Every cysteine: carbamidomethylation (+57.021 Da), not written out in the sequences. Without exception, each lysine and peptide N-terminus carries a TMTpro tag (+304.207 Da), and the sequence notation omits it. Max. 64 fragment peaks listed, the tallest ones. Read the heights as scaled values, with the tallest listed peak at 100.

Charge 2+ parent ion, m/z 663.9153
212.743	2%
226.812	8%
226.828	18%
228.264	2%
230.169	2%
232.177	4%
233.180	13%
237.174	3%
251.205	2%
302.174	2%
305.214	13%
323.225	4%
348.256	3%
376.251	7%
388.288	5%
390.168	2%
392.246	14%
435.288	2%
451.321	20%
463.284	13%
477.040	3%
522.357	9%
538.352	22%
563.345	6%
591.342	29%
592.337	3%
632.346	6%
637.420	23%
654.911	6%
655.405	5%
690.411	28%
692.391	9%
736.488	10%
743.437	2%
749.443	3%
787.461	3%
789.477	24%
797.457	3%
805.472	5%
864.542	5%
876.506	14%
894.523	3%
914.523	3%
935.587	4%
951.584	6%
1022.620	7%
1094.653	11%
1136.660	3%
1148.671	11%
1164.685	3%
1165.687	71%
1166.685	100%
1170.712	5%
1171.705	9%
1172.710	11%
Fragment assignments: y(1) +K at 451.321 | y(2) +A at 522.357 | y(4) +TI at 736.488 | y(5) +Q at 864.542 | y(6) +S at 951.584 | b(1) +A at 376.251 | b(2) +S at 463.284 | b(3) +Q at 591.342 | b(4) +T at 692.391 | b(5) +I at 805.472 | b(6) +A at 876.506 | b(5)-H2O at 787.461 | a(1) at 348.256 | a(2) at 435.288 | a(3) at 563.345 | p-H2O(2+) at 654.911 | p-NH3(2+) at 655.405 | tag ion at 305.214
Peptide call: ASQTIAK, probability 99%
Mods: only the fixed ones
Calculated mass: 1325.8164 Da
Intensity explained: 27%
Bond coverage: 6 of 6
Protein match: Nicotinate-nucleotide adenylyltransferase (Bd2547, Q6MK64)
Precursor neutral mass: 1325.816 Da
Stretches of unproven order: none

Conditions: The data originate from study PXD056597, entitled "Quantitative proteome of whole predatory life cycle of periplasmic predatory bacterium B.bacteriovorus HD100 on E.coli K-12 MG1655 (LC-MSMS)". Source organism: Bdellovibrio bacteriovorus HD100. Experimental condition: strain: HD100 and K-12 MG1655; material: cell pellet; genotype: wild type; medium: Ca/HEPES buffer. Protease used: trypsin. The experiment used Orbitrap Fusion Lumos as its mass spectrometer.